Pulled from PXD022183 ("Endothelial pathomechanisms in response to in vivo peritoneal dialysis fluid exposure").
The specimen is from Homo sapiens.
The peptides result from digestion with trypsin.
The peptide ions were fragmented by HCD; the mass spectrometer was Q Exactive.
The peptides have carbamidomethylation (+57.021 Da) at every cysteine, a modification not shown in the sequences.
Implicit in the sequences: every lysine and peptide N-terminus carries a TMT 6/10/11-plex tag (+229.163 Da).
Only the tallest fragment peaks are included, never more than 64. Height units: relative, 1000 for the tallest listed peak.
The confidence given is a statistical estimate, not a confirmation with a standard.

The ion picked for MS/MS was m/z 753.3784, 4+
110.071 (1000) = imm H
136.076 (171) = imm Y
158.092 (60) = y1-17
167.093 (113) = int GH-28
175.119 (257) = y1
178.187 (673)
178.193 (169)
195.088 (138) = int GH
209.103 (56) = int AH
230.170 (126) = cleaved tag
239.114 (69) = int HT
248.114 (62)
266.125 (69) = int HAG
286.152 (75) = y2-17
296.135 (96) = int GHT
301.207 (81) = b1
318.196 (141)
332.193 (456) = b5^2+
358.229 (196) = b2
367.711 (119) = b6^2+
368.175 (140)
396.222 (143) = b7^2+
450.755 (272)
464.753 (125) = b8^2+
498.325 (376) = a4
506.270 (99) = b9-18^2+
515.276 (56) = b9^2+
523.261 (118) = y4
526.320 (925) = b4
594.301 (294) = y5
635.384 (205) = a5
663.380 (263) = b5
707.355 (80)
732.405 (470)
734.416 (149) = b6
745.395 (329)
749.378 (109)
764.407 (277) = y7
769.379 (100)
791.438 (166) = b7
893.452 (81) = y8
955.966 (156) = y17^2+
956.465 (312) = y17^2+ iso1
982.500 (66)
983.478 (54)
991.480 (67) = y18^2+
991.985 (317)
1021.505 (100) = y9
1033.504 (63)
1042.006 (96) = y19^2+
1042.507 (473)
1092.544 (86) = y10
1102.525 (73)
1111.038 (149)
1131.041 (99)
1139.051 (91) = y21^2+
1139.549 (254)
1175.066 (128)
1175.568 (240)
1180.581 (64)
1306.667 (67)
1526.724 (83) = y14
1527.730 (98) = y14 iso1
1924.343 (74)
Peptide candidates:
1. AGPAHAGHTAPMRPSYSAQEGLAGYQR (0.99)
Theoretical neutral mass: 3009.4831 Da
Mass error: +0.5 ppm
Explained intensity: 61%
Cleavages seen: 17 of 26
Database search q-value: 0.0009
Organism: Homo sapiens
Order not fixed by the main ion series: P3-A4, P11-R13, P14-S17, G21-L22, G24-Q26